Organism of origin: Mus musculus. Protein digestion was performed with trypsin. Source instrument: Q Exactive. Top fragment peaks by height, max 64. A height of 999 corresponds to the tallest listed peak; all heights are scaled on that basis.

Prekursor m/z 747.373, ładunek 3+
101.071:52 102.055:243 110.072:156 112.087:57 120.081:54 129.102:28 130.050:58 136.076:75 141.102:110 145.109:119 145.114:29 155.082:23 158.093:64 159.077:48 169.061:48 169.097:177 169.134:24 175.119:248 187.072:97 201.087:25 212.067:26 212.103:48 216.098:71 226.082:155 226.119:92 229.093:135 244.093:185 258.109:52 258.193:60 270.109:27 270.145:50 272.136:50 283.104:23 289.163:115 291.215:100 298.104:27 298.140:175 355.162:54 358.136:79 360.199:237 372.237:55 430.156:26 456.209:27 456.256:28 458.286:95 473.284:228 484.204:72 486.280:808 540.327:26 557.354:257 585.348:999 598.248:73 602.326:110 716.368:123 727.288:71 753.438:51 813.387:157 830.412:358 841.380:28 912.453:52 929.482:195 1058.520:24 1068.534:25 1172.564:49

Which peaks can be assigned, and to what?
102.06,E immonium
112.09,R-NH3 immonium
141.10,internal PA-CO
145.11,tag ion
158.09,y1-NH3
159.08,internal EG-CO
169.06,internal EG-H2O
169.10,internal PA
175.12,y1
187.07,internal EG
201.09,internal AE
216.10,internal EN-CO
226.08,internal EN-H2O
229.09,internal NN
244.09,internal EN
258.11,internal AEG
258.19,b1
272.14,y2-NH3
289.16,y2
298.14,internal PAE
355.16,internal PAEG
358.14,internal NNE
360.20,y3
372.24,b2
430.16,internal EGEN
456.26,y4-NH3
458.29,a3
473.28,y4
484.20,internal PAEGE
486.28,b3
557.35,a4
585.35,b4
598.25,internal PAEGEN
602.33,y5
716.37,y6
753.44,b6
813.39,y7-NH3
830.41,y7
912.45,y8-NH3
929.48,y8
1058.52,y9
1172.56,y10

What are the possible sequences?
[+144.1021]-INNVPAEGENEVNNELANR (0.99)